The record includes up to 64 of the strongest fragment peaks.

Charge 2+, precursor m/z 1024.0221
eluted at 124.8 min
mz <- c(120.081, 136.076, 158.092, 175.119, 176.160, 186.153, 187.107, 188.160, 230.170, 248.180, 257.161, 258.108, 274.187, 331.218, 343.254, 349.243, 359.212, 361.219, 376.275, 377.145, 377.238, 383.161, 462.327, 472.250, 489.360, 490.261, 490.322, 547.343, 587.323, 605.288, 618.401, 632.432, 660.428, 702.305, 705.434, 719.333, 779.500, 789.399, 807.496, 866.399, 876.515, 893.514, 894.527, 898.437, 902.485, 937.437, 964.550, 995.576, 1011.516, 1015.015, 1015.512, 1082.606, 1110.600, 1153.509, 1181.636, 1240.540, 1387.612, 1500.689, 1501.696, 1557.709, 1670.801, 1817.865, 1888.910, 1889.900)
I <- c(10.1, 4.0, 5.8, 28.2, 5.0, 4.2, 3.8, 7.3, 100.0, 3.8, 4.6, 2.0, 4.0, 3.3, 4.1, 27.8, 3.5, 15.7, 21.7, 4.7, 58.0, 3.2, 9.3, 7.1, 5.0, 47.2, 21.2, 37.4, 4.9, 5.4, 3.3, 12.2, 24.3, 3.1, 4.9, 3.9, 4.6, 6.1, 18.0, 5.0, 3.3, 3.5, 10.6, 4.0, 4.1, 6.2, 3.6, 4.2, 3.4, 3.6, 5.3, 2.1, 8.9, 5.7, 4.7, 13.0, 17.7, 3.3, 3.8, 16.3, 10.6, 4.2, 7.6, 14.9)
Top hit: [TMT6plex]-FLGLFSESAFNDESVR
Probability: 99%
Theoretical neutral mass: 2046.0261 Da | Precursor error: +1.7 ppm | Share of listed intensity explained: 81% | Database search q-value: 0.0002 | Observed mass: 2046.030 Da | Order not shown by the fragments: E7-S8
Ion assignments: 175.119 -> y1; 274.187 -> y2; 361.219 -> y3; 490.261 -> y4; 605.288 -> y5; 719.333 -> y6; 866.399 -> y7; 937.437 -> y8; 1153.509 -> y10; 1240.540 -> y11; 1387.612 -> y12; 1500.689 -> y13; 1557.709 -> y14; 1670.801 -> y15; 377.238 -> b1; 490.322 -> b2; 547.343 -> b3; 660.428 -> b4; 807.496 -> b5; 894.527 -> b6; 1110.600 -> b8; 1181.636 -> b9; 158.092 -> y1-NH3; 257.161 -> y2-NH3; 472.250 -> y4-H2O; 702.305 -> y6-NH3; 876.515 -> b6-H2O; 349.243 -> a1; 462.327 -> a2; 632.432 -> a4; 779.500 -> a5; 1082.606 -> a8; 1015.015 -> p-H2O++; 1015.512 -> p-NH3++; 187.107 -> int(SV); 377.145 -> int(FND); 120.081 -> F immonium; 230.170 -> tag ion; 1501.696 -> y13 isotope

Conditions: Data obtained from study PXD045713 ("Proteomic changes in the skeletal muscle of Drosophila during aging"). The sample was sourced from Drosophila melanogaster. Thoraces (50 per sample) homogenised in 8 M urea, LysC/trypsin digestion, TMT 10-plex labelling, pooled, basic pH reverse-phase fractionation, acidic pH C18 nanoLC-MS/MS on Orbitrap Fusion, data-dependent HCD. Sample details: run type: fraction series; strain: w1118; material: thorax (skeletal muscle), male; mixed conditions: age 1 week and 8 weeks; fraction: 12. Proteins were cut into peptides with trypsin. How were the spectra acquired? On Orbitrap Fusion, using HCD.